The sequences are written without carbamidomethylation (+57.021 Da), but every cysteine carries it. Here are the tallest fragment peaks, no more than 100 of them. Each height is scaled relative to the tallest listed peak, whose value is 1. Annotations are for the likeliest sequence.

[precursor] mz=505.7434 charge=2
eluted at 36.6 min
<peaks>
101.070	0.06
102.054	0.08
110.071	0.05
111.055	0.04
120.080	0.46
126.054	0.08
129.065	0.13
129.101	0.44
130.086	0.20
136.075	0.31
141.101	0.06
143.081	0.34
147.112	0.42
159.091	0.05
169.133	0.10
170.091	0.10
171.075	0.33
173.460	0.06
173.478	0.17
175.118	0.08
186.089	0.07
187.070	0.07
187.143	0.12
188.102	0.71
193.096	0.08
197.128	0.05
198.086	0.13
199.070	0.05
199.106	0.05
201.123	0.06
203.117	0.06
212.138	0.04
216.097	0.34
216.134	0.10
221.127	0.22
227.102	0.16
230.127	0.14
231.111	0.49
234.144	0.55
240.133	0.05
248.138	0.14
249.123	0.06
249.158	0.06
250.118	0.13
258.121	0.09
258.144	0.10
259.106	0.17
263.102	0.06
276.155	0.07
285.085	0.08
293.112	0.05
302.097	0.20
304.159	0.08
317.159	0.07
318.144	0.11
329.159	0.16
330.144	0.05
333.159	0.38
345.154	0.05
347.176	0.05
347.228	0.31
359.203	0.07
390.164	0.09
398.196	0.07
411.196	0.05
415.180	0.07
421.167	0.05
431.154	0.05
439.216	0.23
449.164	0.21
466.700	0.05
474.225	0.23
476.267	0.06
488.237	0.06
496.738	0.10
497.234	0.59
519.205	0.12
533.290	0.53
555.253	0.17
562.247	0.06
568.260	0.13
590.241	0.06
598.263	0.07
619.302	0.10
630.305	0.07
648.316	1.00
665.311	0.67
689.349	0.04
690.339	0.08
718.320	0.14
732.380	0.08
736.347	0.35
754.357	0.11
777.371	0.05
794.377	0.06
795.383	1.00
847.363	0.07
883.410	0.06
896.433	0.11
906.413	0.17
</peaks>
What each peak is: {"y1": 147.112, "y2": 234.144, "y3": 347.228, "y4": 476.267, "y5": 533.290, "y6": 648.316, "y7": 795.383, "y7^2": 398.196, "y8": 896.433, "b2": 216.097, "y1-H2O": 129.101, "y1-NH3": 130.086, "y2-H2O": 216.134, "y4-NH3^2": 230.127, "y5-H2O^2": 258.144, "y6-H2O": 630.305, "y7-H2O": 777.371, "b2-H2O": 198.086, "b2-NH3": 199.070, "b3-H2O": 345.154, "a2": 188.102, "prec-H2O^2": 496.738, "internal-GE": 187.070, "internal-IS": 201.123, "internal-TF-CO": 221.127, "internal-TF-H2O": 231.111, "internal-TF": 249.123, "internal-FD": 263.102, "internal-DGE": 302.097, "internal-DGEI": 415.180, "internal-TFDG": 421.167, "internal-FDGE": 449.164, "imm(E)": 102.054, "imm(F)": 120.080}
Plausible peptides:
  NTFDGEISK	0.99
Mods: none; Chemical formula: C43H67N11O17; Monoisotopic mass: 1009.4716 Da; Mass error: +0.6 ppm; Matched intensity: 51%; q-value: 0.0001; Protein's organism: Labeo rohita; Precursor neutral mass: 1009.472 Da; Order not fixed by the main ion series: none
Looks chimeric with: QFAPEYEK (2+, m/z 506.24): y2 276.155, y3 439.216, y4 568.260, y5 665.311, y6 736.347, y7 883.410

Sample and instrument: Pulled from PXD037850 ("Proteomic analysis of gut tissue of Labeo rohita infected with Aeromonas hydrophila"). The analysed material came from Labeo rohita. The sample: material: intestine tissue; treatment: vehicle (PBS injection); time: 48 hours post infection. The sample was digested using trypsin. Peptides were fragmented with HCD and the spectra were recorded on Orbitrap Fusion.